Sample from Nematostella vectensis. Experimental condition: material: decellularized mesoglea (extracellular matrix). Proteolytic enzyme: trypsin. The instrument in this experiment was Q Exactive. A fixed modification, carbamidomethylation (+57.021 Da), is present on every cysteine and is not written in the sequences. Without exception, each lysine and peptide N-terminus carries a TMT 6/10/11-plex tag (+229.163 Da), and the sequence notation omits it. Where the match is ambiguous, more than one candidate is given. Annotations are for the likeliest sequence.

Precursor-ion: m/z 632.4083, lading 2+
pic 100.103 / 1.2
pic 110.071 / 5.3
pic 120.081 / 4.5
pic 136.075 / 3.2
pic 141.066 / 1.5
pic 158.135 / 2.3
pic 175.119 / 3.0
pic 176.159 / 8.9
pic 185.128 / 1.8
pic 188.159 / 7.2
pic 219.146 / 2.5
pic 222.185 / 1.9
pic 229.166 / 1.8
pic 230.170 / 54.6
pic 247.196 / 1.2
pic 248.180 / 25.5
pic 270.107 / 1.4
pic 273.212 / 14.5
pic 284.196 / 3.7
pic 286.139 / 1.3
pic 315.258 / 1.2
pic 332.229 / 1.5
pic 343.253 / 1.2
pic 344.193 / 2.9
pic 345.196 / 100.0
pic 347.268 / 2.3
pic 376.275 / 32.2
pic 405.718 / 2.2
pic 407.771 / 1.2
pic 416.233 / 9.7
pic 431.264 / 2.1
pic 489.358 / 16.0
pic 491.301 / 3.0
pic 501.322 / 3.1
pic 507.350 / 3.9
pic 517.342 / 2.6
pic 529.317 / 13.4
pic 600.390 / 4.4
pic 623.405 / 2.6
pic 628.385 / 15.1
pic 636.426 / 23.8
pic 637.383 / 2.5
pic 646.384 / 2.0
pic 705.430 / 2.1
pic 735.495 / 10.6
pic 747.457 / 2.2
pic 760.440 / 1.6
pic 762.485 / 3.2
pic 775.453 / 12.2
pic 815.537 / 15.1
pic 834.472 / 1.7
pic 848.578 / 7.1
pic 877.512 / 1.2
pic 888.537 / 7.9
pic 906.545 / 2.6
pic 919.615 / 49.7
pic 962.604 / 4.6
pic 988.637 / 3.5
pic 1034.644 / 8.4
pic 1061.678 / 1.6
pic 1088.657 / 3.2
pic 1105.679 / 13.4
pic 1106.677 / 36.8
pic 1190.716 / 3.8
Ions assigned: y1 at 376.275, y2 at 489.358, y3 at 636.426, y4 at 735.495, y5 at 848.578, y6 at 919.615, b1 at 345.196, b2 at 416.233, b3 at 529.317, b4 at 628.385, b5 at 775.453, b6 at 888.537, a3 at 501.322, a4 at 600.390, a5 at 747.457, parent-H2O++ at 623.405, internal AL at 185.128, internal ALV at 284.196, internal ALVF at 431.264, immonium F at 120.081, whole tag at 230.170
Best hit: DALVFIK (60%); alternatively DAVLFIK (15%)
Observed mass: 1262.802 Da